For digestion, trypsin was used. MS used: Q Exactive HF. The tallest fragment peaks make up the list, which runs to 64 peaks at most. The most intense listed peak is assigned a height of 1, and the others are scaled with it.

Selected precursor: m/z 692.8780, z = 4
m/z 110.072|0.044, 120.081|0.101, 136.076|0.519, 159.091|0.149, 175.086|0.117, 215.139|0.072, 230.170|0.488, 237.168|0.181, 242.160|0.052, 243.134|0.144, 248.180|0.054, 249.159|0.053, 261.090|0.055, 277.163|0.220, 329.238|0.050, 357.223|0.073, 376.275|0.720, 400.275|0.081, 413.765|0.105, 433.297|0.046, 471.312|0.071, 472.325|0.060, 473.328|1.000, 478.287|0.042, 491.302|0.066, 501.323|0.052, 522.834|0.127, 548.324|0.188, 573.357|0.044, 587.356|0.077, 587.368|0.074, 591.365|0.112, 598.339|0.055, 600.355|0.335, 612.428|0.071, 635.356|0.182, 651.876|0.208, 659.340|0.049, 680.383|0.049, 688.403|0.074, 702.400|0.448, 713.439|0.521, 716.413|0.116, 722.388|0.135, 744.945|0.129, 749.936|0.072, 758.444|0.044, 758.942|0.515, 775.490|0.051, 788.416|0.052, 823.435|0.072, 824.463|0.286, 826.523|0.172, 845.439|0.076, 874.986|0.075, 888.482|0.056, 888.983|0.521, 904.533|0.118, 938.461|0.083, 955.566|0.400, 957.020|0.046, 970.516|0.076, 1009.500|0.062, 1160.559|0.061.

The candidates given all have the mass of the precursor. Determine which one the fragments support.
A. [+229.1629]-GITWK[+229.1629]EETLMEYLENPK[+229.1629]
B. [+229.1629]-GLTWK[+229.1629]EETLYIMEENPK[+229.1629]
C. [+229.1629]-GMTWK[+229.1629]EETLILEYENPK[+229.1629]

The answer is A, [+229.1629]-GITWK[+229.1629]EETLMEYLENPK[+229.1629]. Matched b and y ion counts: 15 for A, 12 for B and 6 for C.

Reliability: 0.99
Fragment matches:
  136.076 immonium Y
  159.091 immonium W
  215.139 internal-IT
  230.170 whole tag
  237.168 y2++
  243.134 internal-LE
  261.090 internal-ME
  376.275 y1
  400.275 b2
  473.328 y2
  501.323 b3
  522.834 b5++
  587.356 b6++
  587.368 y3
  651.876 b7++
  702.400 b8++
  716.413 y4
  749.936 b9-H2O++
  758.942 b9++
  824.463 b10++
  888.983 b11++
  970.516 b12++
Looks chimeric with: [+229.1629]-VAAEILEIADTSSGDK[+229.1629] (3+), giving b3 471.312, y2 491.302, y3 548.324, b4 600.355, y4 635.356, b5 713.439, y5 722.388, y6 823.435, b6 826.523, y7 938.461, b7 955.566, y8 1009.500